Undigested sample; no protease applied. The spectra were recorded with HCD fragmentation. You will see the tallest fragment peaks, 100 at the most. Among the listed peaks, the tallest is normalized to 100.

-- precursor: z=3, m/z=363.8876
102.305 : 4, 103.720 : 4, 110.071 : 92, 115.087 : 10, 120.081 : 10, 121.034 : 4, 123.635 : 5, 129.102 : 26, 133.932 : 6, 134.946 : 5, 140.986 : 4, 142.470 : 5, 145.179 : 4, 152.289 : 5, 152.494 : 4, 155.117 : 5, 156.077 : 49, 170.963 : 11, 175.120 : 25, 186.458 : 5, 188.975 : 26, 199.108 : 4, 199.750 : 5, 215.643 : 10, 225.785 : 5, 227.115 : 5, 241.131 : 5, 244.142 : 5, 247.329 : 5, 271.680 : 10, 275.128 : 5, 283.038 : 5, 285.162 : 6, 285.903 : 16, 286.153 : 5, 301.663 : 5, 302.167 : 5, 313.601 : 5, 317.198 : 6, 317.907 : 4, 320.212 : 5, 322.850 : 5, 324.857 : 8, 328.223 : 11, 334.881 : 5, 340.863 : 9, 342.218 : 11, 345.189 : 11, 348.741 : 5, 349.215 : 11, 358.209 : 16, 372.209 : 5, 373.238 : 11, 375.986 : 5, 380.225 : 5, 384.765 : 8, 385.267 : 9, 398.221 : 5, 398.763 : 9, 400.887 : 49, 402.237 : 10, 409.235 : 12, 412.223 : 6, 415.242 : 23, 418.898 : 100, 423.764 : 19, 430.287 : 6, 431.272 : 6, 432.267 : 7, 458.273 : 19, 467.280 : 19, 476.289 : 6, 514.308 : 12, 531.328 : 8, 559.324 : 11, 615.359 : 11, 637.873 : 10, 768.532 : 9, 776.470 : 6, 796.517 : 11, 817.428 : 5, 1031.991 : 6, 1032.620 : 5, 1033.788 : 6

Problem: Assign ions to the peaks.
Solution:
| m/z | ion |
|---|---|
| 175.120 | y1 |
| 432.267 | y3 |
| 531.328 | y4 |
| 373.238 | y6++ |
| 423.764 | y7++ |
| 244.142 | b2 |
| 345.189 | b3 |
| 458.273 | b4 |
| 559.324 | b5 |
| 380.225 | b7++ |
| 415.242 | y3-NH3 |
| 514.308 | y4-NH3 |
| 615.359 | y5-NH3 |
| 227.115 | b2-NH3 |
| 317.198 | a3 |
| 358.209 | precursor-NH3+++ |

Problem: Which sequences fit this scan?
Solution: SRTITVTRR (very strong)

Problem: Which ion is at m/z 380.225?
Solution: m/z 380.225 is assigned as b7++, that is, the first 7 residues (SRTITVT), charge 2+.